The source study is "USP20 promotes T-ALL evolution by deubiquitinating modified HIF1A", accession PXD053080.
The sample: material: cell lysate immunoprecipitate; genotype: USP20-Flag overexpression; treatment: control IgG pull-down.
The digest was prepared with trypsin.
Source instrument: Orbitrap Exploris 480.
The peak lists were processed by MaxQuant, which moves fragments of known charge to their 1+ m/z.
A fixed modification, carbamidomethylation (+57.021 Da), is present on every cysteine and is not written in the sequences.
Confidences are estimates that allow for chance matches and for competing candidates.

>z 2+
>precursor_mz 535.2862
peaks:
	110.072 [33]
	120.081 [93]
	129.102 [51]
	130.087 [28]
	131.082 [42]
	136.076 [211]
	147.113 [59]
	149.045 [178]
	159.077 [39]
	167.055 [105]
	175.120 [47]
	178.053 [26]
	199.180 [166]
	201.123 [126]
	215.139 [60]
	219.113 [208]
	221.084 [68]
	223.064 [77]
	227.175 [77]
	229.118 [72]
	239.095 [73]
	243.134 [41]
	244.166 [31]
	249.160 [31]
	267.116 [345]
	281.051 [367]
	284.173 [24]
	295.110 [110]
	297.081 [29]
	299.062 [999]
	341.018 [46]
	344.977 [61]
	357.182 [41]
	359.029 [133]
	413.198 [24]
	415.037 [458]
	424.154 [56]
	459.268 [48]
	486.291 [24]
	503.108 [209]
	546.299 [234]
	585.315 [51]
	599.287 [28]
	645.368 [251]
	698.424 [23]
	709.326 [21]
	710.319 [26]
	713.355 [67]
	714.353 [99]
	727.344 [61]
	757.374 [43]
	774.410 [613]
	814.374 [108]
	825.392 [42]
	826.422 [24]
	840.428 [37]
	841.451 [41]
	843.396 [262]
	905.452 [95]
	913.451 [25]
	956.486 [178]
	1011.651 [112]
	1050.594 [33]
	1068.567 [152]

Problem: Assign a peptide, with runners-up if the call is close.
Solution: ILEEGPFHK
Confidence: near certain, 99%

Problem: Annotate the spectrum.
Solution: 110.072 is imm. H, 120.081 is imm. F, 129.102 is y1-H2O, 130.087 is y1-NH3, 147.113 is y1, 199.180 is a2, 227.175 is b2, 284.173 is y2, 413.198 is y7-H2O^2, 585.315 is y5, 714.353 is y6, 825.392 is y7-H2O, 843.396 is y7, 905.452 is b8-H2O, 956.486 is y8

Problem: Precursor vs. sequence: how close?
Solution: Compared with the calculated m/z (535.2875), the error amounts to -2.4 ppm.